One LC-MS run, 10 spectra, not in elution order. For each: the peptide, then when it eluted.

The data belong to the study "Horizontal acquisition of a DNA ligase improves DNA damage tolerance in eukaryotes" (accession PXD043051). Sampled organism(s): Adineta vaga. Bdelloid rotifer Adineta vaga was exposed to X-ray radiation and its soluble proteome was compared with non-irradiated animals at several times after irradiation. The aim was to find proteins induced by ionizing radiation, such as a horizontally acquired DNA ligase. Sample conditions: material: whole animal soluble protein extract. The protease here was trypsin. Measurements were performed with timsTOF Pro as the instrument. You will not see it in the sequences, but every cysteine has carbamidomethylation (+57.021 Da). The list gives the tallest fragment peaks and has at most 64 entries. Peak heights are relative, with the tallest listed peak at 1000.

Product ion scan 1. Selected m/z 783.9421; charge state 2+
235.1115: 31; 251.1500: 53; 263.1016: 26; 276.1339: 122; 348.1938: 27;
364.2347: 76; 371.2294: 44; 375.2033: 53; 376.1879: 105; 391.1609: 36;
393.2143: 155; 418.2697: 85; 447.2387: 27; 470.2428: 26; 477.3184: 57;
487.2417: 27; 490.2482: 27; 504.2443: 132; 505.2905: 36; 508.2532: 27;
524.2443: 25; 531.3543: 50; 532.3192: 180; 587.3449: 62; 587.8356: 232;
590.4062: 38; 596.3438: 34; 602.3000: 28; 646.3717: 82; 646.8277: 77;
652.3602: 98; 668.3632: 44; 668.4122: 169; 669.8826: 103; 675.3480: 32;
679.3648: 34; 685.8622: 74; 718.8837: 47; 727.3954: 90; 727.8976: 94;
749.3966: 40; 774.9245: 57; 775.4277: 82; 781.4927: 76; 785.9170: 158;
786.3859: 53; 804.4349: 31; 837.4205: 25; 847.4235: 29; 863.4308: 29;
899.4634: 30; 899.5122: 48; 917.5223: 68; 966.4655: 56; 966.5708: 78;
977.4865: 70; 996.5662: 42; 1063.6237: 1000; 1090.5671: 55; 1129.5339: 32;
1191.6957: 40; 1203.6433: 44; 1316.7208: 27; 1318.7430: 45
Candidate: LDFQPGQLHLGTLK
Posterior probability: 99%
Peak identities: 418.2697: y4 | 531.3543: y5 | 668.4122: y6 | 781.4927: y7 | 966.5708: y9 | 1063.6237: y10 | 532.3192: y10²⁺ | 1191.6957: y11 | 596.3438: y11²⁺ | 669.8826: y12²⁺ | 727.3954: y13²⁺ | 376.1879: b3 | 504.2443: b4 | 786.3859: b7 | 899.4634: b8 | 587.3449: y11-H2O²⁺ | 587.8356: y11-NH3²⁺ | 718.8837: y13-NH3²⁺ | 348.1938: a3 | 774.9245: p-H2O²⁺ | 775.4277: p-NH3²⁺ | 251.1500: internal-LH | 263.1016: internal-DF | 276.1339: internal-FQ | 364.2347: internal-LHL | 391.1609: internal-DFQ | 646.3717: internal-PGQLHL | 727.8976: y13²⁺ iso1
Retention time: 62.0 min

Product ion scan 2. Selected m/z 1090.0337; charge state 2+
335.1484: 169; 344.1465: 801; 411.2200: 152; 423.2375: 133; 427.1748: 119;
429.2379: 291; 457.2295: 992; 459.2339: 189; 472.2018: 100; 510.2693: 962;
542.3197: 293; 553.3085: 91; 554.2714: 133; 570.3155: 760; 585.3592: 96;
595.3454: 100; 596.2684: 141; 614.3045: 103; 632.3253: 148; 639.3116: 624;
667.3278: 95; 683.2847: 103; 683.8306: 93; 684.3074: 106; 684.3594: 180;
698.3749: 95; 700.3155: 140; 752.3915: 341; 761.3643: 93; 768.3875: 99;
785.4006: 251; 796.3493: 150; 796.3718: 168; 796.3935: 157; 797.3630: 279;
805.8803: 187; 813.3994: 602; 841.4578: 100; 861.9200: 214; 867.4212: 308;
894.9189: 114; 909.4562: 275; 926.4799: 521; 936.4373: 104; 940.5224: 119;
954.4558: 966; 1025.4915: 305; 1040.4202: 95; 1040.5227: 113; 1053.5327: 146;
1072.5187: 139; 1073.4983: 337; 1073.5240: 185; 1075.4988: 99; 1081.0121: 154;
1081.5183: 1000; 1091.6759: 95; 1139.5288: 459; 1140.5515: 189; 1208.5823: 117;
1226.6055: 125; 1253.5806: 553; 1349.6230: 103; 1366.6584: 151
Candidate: LDDIINELNNASDLESTFR
Posterior probability: 99%
Peak identities: 423.2375: y3 | 510.2693: y4 | 639.3116: y5 | 752.3915: y6 | 867.4212: y7 | 954.4558: y8 | 1025.4915: y9 | 1139.5288: y10 | 1253.5806: y11 | 1366.6584: y12 | 683.8306: y12²⁺ | 861.9200: y15²⁺ | 344.1465: b3 | 457.2295: b4 | 570.3155: b5 | 684.3594: b6 | 813.3994: b7 | 926.4799: b8 | 1040.5227: b9 | 936.4373: y8-H2O | 1349.6230: y12-NH3 | 667.3278: b6-NH3 | 796.3718: b7-NH3 | 909.4562: b8-NH3 | 1208.5823: b11-NH3 | 429.2379: a4 | 542.3197: a5 | 785.4006: a7 | 1081.0121: p-H2O²⁺ | 1081.5183: p-NH3²⁺
Retention time: 87.4 min

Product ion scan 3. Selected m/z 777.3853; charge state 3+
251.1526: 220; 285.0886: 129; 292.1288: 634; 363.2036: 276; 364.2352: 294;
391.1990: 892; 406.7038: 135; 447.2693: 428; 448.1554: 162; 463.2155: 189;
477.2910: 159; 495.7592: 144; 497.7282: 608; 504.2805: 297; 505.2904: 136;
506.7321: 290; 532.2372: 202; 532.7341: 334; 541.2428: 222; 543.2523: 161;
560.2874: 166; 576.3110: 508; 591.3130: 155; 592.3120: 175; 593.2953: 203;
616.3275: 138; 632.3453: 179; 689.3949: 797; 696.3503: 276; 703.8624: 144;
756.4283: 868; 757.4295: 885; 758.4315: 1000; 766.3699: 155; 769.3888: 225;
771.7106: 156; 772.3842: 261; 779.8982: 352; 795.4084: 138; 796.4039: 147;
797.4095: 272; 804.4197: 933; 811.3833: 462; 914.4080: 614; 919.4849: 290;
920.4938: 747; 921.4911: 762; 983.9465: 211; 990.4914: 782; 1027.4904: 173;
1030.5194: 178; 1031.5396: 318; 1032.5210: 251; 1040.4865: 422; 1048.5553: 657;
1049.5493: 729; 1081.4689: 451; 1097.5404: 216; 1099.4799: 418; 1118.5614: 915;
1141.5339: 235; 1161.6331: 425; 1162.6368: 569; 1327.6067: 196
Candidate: HLITCADNSSIGAWDIESGRK
Posterior probability: 99%
Peak identities: 447.2693: y4 | 576.3110: y5 | 689.3949: y6 | 804.4197: y7 | 990.4914: y8 | 495.7592: y8²⁺ | 1118.5614: y10 | 616.3275: y11²⁺ | 983.9465: y18²⁺ | 1040.4865: y19²⁺ | 251.1526: b2 | 364.2352: b3 | 696.3503: b6 | 811.3833: b7 | 463.2155: b8²⁺ | 506.7321: b9²⁺ | 1099.4799: b10 | 497.7282: b9-H2O²⁺ | 1081.4689: b10-H2O | 541.2428: b10-H2O²⁺ | 771.7106: p-NH3³⁺
Retention time: 47.9 min

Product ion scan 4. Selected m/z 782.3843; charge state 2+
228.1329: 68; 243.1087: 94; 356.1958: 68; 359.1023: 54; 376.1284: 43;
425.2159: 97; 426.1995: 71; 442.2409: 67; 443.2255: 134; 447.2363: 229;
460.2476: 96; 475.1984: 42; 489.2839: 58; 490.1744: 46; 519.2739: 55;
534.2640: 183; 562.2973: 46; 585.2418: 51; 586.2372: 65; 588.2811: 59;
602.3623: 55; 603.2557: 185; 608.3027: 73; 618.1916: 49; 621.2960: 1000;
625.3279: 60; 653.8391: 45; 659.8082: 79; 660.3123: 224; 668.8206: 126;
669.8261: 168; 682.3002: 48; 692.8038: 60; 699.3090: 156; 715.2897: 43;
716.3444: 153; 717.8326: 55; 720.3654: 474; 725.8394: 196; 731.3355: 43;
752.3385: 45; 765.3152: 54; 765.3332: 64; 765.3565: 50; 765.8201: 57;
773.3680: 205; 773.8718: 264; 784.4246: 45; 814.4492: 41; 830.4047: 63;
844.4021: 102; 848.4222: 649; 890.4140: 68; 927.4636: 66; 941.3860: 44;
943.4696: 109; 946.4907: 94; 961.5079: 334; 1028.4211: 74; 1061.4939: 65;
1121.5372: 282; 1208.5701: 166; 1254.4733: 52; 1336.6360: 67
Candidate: LNQSCIQVSSTNGR
Posterior probability: 99%
Peak identities: 447.2363: y4 | 534.2640: y5 | 621.2960: y6 | 720.3654: y7 | 848.4222: y8 | 961.5079: y9 | 1121.5372: y10 | 1208.5701: y11 | 1336.6360: y12 | 668.8206: y12²⁺ | 725.8394: y13²⁺ | 228.1329: b2 | 356.1958: b3 | 443.2255: b4 | 603.2557: b5 | 716.3444: b6 | 844.4021: b7 | 943.4696: b8 | 830.4047: y8-H2O | 659.8082: y12-H2O²⁺ | 660.3123: y12-NH3²⁺ | 425.2159: b4-H2O | 426.1995: b4-NH3 | 585.2418: b5-H2O | 699.3090: b6-NH3 | 773.8718: p-NH3²⁺ | 243.1087: internal-NQ | 376.1284: internal-QSC | 490.1744: internal-NQSC
Retention time: 23.4 min

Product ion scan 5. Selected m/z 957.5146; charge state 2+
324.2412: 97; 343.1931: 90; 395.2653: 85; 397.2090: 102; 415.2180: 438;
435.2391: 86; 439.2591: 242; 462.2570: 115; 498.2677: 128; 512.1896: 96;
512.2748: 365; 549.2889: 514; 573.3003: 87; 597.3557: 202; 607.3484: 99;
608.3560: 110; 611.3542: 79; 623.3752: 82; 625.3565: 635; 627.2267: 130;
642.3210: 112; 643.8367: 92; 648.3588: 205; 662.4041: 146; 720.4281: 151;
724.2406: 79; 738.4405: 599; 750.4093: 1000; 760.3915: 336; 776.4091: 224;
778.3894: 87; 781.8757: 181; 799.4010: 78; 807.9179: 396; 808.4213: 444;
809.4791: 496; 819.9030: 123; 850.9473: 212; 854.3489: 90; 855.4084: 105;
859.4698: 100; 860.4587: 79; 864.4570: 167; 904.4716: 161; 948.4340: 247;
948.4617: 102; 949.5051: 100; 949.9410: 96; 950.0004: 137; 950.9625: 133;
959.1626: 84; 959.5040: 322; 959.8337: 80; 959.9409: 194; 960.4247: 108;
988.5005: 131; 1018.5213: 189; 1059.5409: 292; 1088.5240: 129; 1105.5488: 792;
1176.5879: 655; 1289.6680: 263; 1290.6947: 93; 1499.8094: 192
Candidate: SVIDPILASNENVSSQIK
Posterior probability: 99%
Peak identities: 904.4716: y8 | 1018.5213: y9 | 1105.5488: y10 | 1176.5879: y11 | 1289.6680: y12 | 1499.8094: y14 | 750.4093: y14²⁺ | 807.9179: y15²⁺ | 864.4570: y16²⁺ | 415.2180: b4 | 512.2748: b5 | 625.3565: b6 | 738.4405: b7 | 809.4791: b8 | 1088.5240: y10-NH3 | 799.4010: y15-NH3²⁺ | 397.2090: b4-H2O | 607.3484: b6-H2O | 720.4281: b7-H2O | 395.2653: internal-PILA | 439.2591: internal-IDPI | 808.4213: y15²⁺ iso1
Another precursor seems to contribute: GFFCDNLAEVDDNLRK [z=2] - 627.2267: b5 | 760.3915: y6 | 854.3489: b7 | 859.4698: y7 | 988.5005: y8 | 1059.5409: y9
Retention time: 62.7 min

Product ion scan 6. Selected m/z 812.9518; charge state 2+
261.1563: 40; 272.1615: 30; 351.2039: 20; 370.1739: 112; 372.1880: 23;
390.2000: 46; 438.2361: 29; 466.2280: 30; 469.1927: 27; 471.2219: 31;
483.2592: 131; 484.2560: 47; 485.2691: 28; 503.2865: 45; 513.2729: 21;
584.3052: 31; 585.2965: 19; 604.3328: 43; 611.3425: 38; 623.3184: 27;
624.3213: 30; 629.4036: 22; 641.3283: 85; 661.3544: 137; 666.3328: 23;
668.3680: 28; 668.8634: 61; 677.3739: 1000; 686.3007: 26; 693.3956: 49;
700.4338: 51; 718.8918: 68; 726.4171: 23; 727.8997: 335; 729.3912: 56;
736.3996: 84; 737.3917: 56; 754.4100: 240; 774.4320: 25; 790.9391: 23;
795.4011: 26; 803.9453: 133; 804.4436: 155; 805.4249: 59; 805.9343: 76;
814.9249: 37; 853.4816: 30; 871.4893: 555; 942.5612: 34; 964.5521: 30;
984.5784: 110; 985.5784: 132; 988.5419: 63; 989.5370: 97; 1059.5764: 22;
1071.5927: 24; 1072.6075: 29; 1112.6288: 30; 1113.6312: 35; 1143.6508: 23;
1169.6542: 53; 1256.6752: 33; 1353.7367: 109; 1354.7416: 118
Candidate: GLTPSGQLPLGTLEGGK
Posterior probability: 99%
Peak identities: 261.1563: y3 | 390.2000: y4 | 503.2865: y5 | 604.3328: y6 | 661.3544: y7 | 774.4320: y8 | 871.4893: y9 | 984.5784: y10 | 1112.6288: y11 | 1169.6542: y12 | 1256.6752: y13 | 1353.7367: y14 | 677.3739: y14²⁺ | 727.8997: y15²⁺ | 272.1615: b3 | 513.2729: b6 | 641.3283: b7 | 754.4100: b8 | 964.5521: b10 | 372.1880: y4-H2O | 485.2691: y5-H2O | 853.4816: y9-H2O | 668.3680: y14-H2O²⁺ | 668.8634: y14-NH3²⁺ | 718.8918: y15-H2O²⁺ | 351.2039: b4-H2O | 438.2361: b5-H2O | 623.3184: b7-H2O | 736.3996: b8-H2O | 737.3917: b8-NH3 | 726.4171: a8 | 803.9453: p-H2O²⁺ | 804.4436: p-NH3²⁺ | 370.1739: internal-PSGQ | 483.2592: internal-PSGQL | 611.3425: internal-PLGTLE | 985.5784: y10 iso1 | 1113.6312: y11 iso1 | 1354.7416: y14 iso1
Retention time: 62.2 min

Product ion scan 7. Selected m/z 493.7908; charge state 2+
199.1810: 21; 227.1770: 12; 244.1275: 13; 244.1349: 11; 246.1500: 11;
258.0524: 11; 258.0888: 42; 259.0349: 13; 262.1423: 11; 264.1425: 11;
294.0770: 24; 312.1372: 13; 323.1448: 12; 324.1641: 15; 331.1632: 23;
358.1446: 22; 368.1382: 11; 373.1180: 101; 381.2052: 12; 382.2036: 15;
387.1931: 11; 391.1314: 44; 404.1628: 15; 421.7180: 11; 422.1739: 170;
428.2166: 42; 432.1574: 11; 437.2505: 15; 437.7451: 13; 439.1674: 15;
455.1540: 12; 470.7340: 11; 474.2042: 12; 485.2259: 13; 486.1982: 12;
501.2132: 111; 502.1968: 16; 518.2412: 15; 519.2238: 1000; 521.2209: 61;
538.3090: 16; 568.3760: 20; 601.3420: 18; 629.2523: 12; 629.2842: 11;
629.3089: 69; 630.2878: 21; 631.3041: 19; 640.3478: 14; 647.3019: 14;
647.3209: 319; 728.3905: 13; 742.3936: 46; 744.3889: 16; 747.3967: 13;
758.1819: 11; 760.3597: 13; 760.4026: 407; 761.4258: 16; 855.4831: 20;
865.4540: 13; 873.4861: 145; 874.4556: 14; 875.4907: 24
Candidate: ILLKPCDK
Posterior probability: 99%
Peak identities: 262.1423: y2 | 422.1739: y3 | 519.2238: y4 | 647.3209: y5 | 324.1641: y5²⁺ | 760.4026: y6 | 873.4861: y7 | 437.2505: y7²⁺ | 227.1770: b2 | 244.1275: y2-H2O | 404.1628: y3-H2O | 501.2132: y4-H2O | 502.1968: y4-NH3 | 629.3089: y5-H2O | 630.2878: y5-NH3 | 742.3936: y6-H2O | 855.4831: y7-H2O | 199.1810: a2 | 373.1180: internal-PCD
Retention time: 14.6 min

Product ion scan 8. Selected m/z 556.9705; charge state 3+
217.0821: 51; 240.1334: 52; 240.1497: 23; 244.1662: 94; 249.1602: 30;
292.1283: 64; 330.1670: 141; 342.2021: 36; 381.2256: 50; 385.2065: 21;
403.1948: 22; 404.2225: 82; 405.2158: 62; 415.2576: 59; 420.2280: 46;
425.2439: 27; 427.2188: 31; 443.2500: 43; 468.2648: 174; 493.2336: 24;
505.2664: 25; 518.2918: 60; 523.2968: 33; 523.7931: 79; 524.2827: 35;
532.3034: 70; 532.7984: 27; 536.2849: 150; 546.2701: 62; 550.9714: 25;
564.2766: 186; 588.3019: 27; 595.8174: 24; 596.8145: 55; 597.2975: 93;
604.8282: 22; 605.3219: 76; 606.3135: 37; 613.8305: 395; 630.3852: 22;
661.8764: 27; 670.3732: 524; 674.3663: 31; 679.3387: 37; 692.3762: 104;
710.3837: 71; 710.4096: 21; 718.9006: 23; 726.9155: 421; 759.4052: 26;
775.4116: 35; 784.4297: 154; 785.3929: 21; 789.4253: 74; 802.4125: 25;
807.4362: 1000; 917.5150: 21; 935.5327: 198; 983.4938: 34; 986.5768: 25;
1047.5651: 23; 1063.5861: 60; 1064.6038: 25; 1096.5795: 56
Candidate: TDILYQKPLESHPK
Posterior probability: 99%
Peak identities: 244.1662: y2 | 381.2256: y3 | 597.2975: y5 | 710.3837: y6 | 807.4362: y7 | 404.2225: y7²⁺ | 935.5327: y8 | 1063.5861: y9 | 532.3034: y9²⁺ | 613.8305: y10²⁺ | 670.3732: y11²⁺ | 726.9155: y12²⁺ | 784.4297: y13²⁺ | 217.0821: b2 | 330.1670: b3 | 443.2500: b4 | 606.3135: b5 | 692.3762: y6-H2O | 789.4253: y7-H2O | 917.5150: y8-H2O | 523.2968: y9-H2O²⁺ | 604.8282: y10-H2O²⁺ | 605.3219: y10-NH3²⁺ | 425.2439: b4-H2O | 588.3019: b5-H2O | 415.2576: a4 | 550.9714: p-H2O³⁺ | 292.1283: internal-YQ | 342.2021: internal-DIL | 405.2158: internal-LYQ | 420.2280: internal-YQK | 427.2188: internal-PLES | 505.2664: internal-DILY | 564.2766: internal-PLESH
Retention time: 27.8 min

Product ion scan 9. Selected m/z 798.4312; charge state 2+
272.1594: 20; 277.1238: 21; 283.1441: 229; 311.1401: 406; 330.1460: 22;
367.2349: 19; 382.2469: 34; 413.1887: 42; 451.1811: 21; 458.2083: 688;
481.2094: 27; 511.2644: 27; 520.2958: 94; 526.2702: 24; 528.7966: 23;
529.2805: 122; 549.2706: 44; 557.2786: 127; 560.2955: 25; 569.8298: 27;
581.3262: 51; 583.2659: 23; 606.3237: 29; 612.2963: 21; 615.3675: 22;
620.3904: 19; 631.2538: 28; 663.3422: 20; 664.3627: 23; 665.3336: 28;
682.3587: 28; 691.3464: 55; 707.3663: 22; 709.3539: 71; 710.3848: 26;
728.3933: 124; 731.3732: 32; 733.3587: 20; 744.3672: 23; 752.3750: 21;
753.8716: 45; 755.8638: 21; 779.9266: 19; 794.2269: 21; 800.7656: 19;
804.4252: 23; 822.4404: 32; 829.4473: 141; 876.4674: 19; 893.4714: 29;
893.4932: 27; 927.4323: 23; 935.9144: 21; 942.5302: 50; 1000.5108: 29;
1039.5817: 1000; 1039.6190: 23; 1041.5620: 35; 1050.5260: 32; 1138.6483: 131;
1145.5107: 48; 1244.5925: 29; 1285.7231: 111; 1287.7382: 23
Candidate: FYFVPLTFSYLAK
Posterior probability: 99%
Peak identities: 581.3262: y5 | 728.3933: y6 | 829.4473: y7 | 942.5302: y8 | 1039.5817: y9 | 520.2958: y9²⁺ | 1138.6483: y10 | 569.8298: y10²⁺ | 1285.7231: y11 | 311.1401: b2 | 458.2083: b3 | 557.2786: b4 | 710.3848: y6-H2O | 283.1441: a2 | 529.2805: a4 | 709.3539: internal-PLTFSY
Retention time: 93.8 min

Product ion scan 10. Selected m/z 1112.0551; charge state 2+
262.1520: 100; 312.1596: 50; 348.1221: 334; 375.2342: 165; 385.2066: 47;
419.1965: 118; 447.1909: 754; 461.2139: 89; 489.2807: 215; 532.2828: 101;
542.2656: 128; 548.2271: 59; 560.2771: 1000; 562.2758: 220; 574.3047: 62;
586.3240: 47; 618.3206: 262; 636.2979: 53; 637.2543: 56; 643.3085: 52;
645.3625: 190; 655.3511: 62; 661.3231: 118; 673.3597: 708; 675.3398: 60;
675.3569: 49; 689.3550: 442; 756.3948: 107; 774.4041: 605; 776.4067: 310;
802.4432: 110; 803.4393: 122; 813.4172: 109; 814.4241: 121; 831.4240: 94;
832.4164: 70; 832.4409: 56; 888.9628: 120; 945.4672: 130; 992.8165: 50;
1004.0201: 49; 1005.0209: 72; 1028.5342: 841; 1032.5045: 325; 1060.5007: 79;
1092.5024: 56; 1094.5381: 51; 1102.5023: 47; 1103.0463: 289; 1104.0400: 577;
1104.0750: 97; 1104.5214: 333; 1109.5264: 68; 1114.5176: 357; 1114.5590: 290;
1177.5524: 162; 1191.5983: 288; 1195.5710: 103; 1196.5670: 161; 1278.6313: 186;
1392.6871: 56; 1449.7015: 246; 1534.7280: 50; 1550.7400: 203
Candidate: SEMVILTGNSYPELAENISR
Posterior probability: 99%
Peak identities: 262.1520: y2 | 375.2342: y3 | 489.2807: y4 | 618.3206: y5 | 689.3550: y6 | 802.4432: y7 | 1028.5342: y9 | 1191.5983: y10 | 1278.6313: y11 | 1392.6871: y12 | 1449.7015: y13 | 1550.7400: y14 | 832.4164: y15²⁺ | 888.9628: y16²⁺ | 1004.0201: y18²⁺ | 348.1221: b3 | 447.1909: b4 | 560.2771: b5 | 673.3597: b6 | 774.4041: b7 | 831.4240: b8 | 945.4672: b9 | 1032.5045: b10 | 1195.5710: b11 | 1534.7280: b14 | 542.2656: b5-H2O | 655.3511: b6-H2O | 756.3948: b7-H2O | 813.4172: b8-H2O | 1177.5524: b11-H2O | 419.1965: a4 | 532.2828: a5 | 645.3625: a6 | 1103.0463: p-H2O²⁺
Retention time: 75.0 min